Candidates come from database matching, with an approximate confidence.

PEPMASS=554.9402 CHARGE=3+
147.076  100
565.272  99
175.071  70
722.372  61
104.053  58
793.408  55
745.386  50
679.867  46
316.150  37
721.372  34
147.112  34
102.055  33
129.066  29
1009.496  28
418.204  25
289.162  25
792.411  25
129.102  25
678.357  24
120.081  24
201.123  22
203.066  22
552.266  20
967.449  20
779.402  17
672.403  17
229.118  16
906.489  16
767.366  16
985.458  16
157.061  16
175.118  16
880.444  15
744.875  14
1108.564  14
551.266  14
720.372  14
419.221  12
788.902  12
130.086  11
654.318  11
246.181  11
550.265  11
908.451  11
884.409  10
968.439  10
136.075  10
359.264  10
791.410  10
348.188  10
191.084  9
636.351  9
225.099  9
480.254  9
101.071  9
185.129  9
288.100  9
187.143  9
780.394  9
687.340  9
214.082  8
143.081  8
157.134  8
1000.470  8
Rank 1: SSGVSHVTETIFENR, probability 0.99
Error: -1.3 ppm | Cleavages seen: 10 of 14 | Precursor neutral mass: 1661.799 Da
Identified fragments: {"147.076": "a2+", "565.272": "y4+", "175.071": "b2+", "102.055": "imm E", "1009.496": "y8+", "418.204": "y3+", "289.162": "y2+", "678.357": "y5+", "120.081": "imm F", "967.449": "b10-H2O+", "779.402": "y6+", "985.458": "b10+", "157.061": "b2-H2O+", "175.118": "y1+", "744.875": "y13++", "1108.564": "y9+", "654.318": "b7+", "908.451": "y7+", "884.409": "b9+", "214.082": "b3-H2O+"}
Probable co-eluting peptide: SDLAGIMASNK, 2+, precursor 553.78. Ions: y1+ 147.112, b2+ 203.066, b3+ 316.150, y3+ 348.188, y4+ 419.221, y5+ 550.265, y7+ 720.372, y8+ 791.410

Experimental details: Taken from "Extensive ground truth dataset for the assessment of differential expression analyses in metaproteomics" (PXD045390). Proteins were cut into peptides with trypsin. Instrument used: Orbitrap Exploris 480. Fragmentation used: HCD.